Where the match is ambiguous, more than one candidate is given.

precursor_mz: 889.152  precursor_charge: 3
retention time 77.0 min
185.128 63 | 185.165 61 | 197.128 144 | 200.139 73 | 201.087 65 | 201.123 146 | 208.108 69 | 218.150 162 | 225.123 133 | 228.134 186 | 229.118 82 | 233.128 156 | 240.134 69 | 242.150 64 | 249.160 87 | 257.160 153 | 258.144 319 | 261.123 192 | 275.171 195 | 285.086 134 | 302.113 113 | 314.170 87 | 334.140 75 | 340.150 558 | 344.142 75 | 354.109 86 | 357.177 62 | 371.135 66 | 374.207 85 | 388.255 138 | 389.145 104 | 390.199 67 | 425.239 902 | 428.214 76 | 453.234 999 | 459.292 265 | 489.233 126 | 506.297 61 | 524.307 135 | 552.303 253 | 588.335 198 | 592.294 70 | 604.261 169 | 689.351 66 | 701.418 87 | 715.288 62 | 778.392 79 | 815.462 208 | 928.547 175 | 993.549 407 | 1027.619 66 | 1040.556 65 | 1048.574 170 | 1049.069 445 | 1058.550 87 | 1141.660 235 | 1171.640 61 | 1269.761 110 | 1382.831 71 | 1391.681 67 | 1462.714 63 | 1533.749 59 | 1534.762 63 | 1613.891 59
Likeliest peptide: [Gln->pyro-Glu]-QIDLVQPYIDDLKNVINIEAIQK
Confidence in the match: confident
Competing matches: n/a
Elemental formula: C121H197N29O38
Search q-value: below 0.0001
Protein's organism: Aliivibrio salmonicida
Observed mass: 2664.434 Da
Residues the ladder does not order: Q1-I2, P7-D11, Q22-K23
Fragment matches: 275.171 (y2), 388.255 (y3), 459.292 (y4), 588.335 (y5), 701.418 (y6), 815.462 (y7), 928.547 (y8), 1027.619 (y9), 1141.660 (y10), 1269.761 (y11), 1382.831 (y12), 993.549 (y17(2+)), 225.123 (b2), 340.150 (b3), 453.234 (b4), 552.303 (b5), 257.160 (y2-18), 258.144 (y2-17), 1048.574 (y18-18(2+)), 1049.069 (y18-17(2+)), 197.128 (a2), 425.239 (a4), 524.307 (a5), 185.128 (int(AI)), 200.139 (int(VQ-28)), 201.087 (int(EA)), 201.123 (int(ID-28)), 228.134 (int(VQ)), 229.118 (int(ID)), 233.128 (int(PY-28)), 242.150 (int(IQ)), 261.123 (int(PY)), 314.170 (int(IEA)), 344.142 (int(IDD)), 357.177 (int(NIE)), 374.207 (int(PYI)), 428.214 (int(NIEA)), 489.233 (int(PYID)), 604.261 (int(PYIDD))

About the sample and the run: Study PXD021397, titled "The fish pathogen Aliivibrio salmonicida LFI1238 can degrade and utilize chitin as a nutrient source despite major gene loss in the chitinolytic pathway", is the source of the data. The origin of the sample is Aliivibrio salmonicida LFI1238. The sample: strain: LFI1238; medium: minimal medium with 1% beta-chitin as sole carbon source; time: mid-exponential phase. The protease here was trypsin. Fragment spectra were generated by HCD and measured on Q Exactive.